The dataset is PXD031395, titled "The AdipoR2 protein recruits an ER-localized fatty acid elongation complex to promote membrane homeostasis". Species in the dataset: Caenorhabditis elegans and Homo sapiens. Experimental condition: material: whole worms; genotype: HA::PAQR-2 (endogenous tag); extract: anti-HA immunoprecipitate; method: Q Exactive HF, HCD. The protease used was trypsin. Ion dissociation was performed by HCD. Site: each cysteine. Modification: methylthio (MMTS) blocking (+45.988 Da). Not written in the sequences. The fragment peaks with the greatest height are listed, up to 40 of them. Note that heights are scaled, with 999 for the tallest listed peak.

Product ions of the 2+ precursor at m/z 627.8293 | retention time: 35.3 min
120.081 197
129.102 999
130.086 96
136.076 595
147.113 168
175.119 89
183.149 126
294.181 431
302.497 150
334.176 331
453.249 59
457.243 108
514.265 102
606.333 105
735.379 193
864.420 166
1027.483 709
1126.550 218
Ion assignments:
ion	m/z
y(1) +R	175.119
y(5)	606.333
y(6) +E	735.379
y(7) +E	864.420
y(8) +Y	1027.483
y(9) +V	1126.550
immonium F	120.081
immonium Y	136.076
Peptide call: KVYEEFVNAR
Probability: 99%
Other contenders: none
Modified residues: none | Elemental formula: C57H87N15O17 | Monoisotopic mass: 1253.6404 Da | Share of listed intensity explained: 47% | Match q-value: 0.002 | From protein: Protein espinas (lim-9, A0A0K3AQM0) | Location: 394-403 | Organism: Caenorhabditis elegans | Observed mass: 1253.644 Da | Order not fixed by the main ion series: F6-A9